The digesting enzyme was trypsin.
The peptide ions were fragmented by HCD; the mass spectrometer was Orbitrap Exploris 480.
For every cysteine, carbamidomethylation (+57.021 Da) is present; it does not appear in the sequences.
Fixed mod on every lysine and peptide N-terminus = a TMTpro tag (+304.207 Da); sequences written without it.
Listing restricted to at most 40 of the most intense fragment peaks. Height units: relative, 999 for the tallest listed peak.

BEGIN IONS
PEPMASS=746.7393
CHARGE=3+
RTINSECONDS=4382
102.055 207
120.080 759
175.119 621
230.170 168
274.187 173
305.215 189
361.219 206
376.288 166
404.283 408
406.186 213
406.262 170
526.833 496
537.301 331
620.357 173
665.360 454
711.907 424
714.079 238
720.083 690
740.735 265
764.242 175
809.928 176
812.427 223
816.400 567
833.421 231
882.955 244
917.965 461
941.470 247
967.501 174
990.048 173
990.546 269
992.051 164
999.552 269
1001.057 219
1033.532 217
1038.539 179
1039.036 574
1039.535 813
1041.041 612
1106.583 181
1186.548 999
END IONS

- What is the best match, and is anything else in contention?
  VSEKPSADY[+79.9663]VLSVR [confident]

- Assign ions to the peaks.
  175.12 is y1 | 274.19 is y2 | 361.22 is y3 | 816.40 is y6 | 1186.55 is y10 | 809.93 is y11(2+) | 917.97 is y13(2+) | 404.28 is b1 | 620.36 is b3 | 526.83 is b4(2+) | 711.91 is b8(2+) | 833.42 is b9(2+) | 882.96 is b10(2+) | 376.29 is a1 | 714.08 is parent-98(3+) | 740.74 is parent-18(3+) | 102.06 is immonium E | 305.22 is intact tag